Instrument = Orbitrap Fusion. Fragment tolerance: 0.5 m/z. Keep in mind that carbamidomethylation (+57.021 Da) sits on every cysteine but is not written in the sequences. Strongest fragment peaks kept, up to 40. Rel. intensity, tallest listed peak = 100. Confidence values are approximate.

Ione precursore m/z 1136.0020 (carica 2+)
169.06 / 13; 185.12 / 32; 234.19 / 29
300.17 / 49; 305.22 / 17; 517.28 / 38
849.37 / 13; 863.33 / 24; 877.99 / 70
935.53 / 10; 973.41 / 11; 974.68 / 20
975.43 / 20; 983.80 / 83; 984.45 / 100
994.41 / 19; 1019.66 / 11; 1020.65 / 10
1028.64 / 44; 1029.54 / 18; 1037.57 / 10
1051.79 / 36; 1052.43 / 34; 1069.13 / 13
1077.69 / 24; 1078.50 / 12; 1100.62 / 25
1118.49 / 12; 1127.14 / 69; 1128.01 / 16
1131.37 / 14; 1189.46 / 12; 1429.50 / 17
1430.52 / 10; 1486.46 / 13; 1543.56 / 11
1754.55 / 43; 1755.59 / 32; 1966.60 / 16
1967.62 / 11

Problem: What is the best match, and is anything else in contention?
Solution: APK[Label:13C(6)15N(2)]PDGPGGGPGGSHMGGNYGDDR[Label:13C(6)15N(4)] (very strong, 99%)

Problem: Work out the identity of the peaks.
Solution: y1 at 185.12 | y2 at 300.17 | y8 at 863.33 | y9 at 994.41 | y10 at 1131.37 | y14 at 1429.50 | y15 at 1486.46 | y16 at 1543.56 | y18++ at 849.37 | y19 at 1754.55 | y19++ at 877.99 | y20++ at 935.53 | y21 at 1966.60 | y21++ at 983.80 | y22++ at 1051.79 | y23++ at 1100.62 | b2 at 169.06 | b3 at 305.22 | b5 at 517.28 | precursor-H2O++ at 1127.14 | y14 M+1 at 1430.52 | y19 M+1 at 1755.59 | y21 M+1 at 1967.62

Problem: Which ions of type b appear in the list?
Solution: b2, b3 and b5.